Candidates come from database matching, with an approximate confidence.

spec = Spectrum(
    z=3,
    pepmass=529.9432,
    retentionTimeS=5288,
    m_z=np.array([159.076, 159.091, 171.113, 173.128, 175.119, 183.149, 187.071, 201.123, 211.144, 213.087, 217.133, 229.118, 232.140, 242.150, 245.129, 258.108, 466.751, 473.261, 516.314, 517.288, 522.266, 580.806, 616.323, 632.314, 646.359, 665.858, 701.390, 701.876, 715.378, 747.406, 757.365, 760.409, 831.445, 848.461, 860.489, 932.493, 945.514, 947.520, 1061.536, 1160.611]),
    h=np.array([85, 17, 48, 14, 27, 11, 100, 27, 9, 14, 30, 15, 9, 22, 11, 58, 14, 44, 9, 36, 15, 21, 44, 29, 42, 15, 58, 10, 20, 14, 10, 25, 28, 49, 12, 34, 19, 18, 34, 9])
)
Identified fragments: 175.119 = y1, 232.140 = y2, 517.288 = y4, 632.314 = y5, 760.409 = y6, 831.445 = y7, 932.493 = y8, 466.751 = y8^2, 1061.536 = y9, 1160.611 = y10, 580.806 = y10^2, 616.323 = y11^2, 665.858 = y12^2, 187.071 = b2, 258.108 = b3, 757.365 = b8, 522.266 = y9-H2O^2, 159.076 = a2, 171.113 = internal AV, 201.123 = internal VE-CO, 229.118 = internal VE, 242.150 = internal AAV, 159.091 = imm W
Best match: DAAVAVETAKDWVGR (99%)
Modifications: none
Precursor mass error: +1.6 ppm
Share of listed intensity explained: 65%
Bond coverage: 12 of 14
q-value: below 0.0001
Protein's organism: Ruegeria pomeroyi
Neutral mass: 1586.808 Da
Further peaks fit a co-eluting peptide: IPFGQLVER, 2+, precursor 529.80. Ions: 211.144 = b2, 516.314 = y4, 701.390 = y6, 848.461 = y7, 945.514 = y8

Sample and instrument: Species listed for the study: Alteromonas macleodii and Ruegeria pomeroyi DSS-3. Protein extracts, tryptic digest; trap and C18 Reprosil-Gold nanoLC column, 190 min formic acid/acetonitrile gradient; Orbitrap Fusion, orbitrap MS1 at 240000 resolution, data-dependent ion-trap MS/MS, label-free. Experimental condition: strain: DSS-3; material: cells; medium: glucose + acetate. Protease for the digest: trypsin. Instrument = Orbitrap Fusion.